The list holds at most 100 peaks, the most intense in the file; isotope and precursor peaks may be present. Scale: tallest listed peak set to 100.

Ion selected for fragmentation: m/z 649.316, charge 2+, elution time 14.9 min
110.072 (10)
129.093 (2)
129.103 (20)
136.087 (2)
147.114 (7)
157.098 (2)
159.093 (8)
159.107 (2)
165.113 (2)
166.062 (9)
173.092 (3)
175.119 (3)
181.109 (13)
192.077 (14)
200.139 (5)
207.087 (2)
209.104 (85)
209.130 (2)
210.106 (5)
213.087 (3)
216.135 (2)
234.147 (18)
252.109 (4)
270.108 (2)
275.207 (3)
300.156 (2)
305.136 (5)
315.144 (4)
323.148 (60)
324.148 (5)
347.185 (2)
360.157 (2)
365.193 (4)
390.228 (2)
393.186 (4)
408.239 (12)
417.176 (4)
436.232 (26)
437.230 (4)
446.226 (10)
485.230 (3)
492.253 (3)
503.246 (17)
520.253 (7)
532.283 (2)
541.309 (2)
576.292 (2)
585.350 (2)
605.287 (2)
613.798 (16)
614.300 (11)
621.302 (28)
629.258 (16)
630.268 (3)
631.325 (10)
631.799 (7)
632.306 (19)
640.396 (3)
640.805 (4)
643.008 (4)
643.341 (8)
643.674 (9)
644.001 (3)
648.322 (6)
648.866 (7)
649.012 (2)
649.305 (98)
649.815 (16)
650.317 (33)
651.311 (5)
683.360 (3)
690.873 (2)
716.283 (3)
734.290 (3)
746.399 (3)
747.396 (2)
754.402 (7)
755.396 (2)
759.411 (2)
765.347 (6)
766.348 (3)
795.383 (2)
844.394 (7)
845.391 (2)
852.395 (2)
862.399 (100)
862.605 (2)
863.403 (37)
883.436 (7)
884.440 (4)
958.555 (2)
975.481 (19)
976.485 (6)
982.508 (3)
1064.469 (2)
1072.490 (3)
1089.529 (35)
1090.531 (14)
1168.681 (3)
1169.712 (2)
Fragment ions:
y1 +K 147.114
y2 +S 234.147
y4 +PD 446.226
y5 +G 503.246
y7 +DF 765.347
y8 +P 862.399
y9 +I 975.481
y10 +N 1089.529
y11++ +H 613.798
b2 +AH 209.104
b3 +N 323.148
b4 +I 436.232
b7 +PDF 795.383
y1-H2O 129.103
y2-H2O 216.135
y6-H2O 632.306
y8-H2O 844.394
y11-NH3++ 605.287
b3-H2O 305.136
a2 181.109
a4 408.239
prec-NH3++ 640.805
internal-PD 213.087
internal-HN 252.109
internal-GPD 270.108
internal-PDF 360.157
internal-HNI 365.193
internal-PDFG 417.176
internal-PDFGPD 629.258
H immonium 110.072
b2 isotope 210.106
b3 isotope 324.148
y11++ isotope 614.300
y7 isotope 766.348
y8-H2O isotope 845.391
y8 isotope 863.403
y9 isotope 976.485
y10 isotope 1090.531
Peptide call: AHNIPDFGPDSK, probability 0.99
Modified residues: none
Elemental formula: C57H84N16O19
Monoisotopic mass: 1296.6099 Da
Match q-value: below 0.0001
Neutral mass: 1296.617 Da

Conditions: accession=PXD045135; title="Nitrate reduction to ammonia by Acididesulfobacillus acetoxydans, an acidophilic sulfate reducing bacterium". Sample from Acididesulfobacillus acetoxydans. Conditions of this sample: strain: DSM 29876; material: cells; medium: anoxic basal medium with glycerol and yeast extract; time: mid-exponential phase; treatment: nitrate as electron acceptor (20 mM nitrate). Enzyme used for proteolysis: trypsin. MS/MS on Orbitrap Exploris 480, fragmentation by HCD.